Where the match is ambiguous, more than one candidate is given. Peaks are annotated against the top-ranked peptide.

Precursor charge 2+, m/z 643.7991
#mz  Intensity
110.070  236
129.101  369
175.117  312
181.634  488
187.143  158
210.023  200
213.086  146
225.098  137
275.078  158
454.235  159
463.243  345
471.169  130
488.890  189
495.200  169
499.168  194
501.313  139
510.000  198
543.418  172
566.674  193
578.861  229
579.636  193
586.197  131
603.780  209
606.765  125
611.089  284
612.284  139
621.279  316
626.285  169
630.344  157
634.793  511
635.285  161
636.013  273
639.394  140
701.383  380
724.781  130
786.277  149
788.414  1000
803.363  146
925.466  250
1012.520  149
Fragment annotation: y1 +R at 175.117 | y5 at 501.313 | y6 +E at 630.344 | y7 +A at 701.383 | y8 +S at 788.414 | y9 +H at 925.466 | y9^2 at 463.243 | y10 +S at 1012.520 | b2 +[+57.0215]-C[+57.0215]G at 275.078 | b4 +SH at 499.168 | b5 +S at 586.197 | b7 +AE at 786.277 | y9-H2O^2 at 454.235 | a4 at 471.169 | p-H2O^2 at 634.793 | p-NH3^2 at 635.285 | internal SH at 225.098 | imm. H at 110.070
Rank 1: [+57.0215]-C[+57.0215]GSHSAELAAAR [0.75]
Measured neutral mass: 1285.584 Da

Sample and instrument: Taxon: Mus musculus. Experimental condition: material: keratinocytes; genotype: Cre-inducible TurboID-MAP3K1 transgenic. Digest: trypsin. Acquisition: HCD on Orbitrap Eclipse.